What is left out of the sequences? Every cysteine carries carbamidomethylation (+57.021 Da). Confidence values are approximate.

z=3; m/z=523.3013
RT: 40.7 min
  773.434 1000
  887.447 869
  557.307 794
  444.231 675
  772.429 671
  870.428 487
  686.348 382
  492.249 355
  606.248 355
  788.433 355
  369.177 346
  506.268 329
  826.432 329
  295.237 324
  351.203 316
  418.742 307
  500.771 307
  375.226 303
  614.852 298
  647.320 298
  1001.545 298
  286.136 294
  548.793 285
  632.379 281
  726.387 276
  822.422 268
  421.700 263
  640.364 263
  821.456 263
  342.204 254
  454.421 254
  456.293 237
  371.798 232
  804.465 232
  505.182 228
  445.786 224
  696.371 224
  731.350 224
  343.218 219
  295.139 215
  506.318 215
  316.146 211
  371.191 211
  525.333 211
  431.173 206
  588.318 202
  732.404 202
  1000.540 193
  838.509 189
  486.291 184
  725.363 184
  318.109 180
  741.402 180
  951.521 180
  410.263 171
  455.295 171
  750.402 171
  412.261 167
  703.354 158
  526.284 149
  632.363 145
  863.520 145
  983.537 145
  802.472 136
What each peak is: b_3+ = 342.204, y_7++ = 444.231, b_4+ = 455.295, y_8-NH3++ = 492.249, y_8++ = 500.771, y_9-NH3++ = 548.793, y_9++ = 557.307, y_4+ = 588.318, y_7-NH3+ = 870.428, y_7+ = 887.447, y_8+ = 1000.540
Candidate peptides:
1. LDLLLIGQNHLYR [90%]
Mods: none; Molecular formula: C72H118N20O19; Calculated mass: 1566.8882 Da; Precursor error: -3.9 ppm; Explained intensity: 25%; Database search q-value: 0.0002; Protein: Heparan-alpha-glucosaminide N-acetyltransferase catalytic domain-containing protein (CCNA_00575, A0A0H3C5T0); Taxon: Caulobacter vibrioides; Order not fixed by the main ion series: L1-L3, G7-N9, H10-R13

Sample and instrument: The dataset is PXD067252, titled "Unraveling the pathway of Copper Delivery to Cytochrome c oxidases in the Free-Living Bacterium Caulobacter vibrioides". Organism: Caulobacter vibrioides NA1000. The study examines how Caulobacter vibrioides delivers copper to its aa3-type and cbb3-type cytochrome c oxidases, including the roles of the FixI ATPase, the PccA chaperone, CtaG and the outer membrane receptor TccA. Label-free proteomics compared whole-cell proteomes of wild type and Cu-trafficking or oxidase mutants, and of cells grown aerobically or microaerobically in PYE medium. The sample: strain: NA1000; material: whole cells. Protein digestion was performed with trypsin. Acquisition instrument: timsTOF Pro.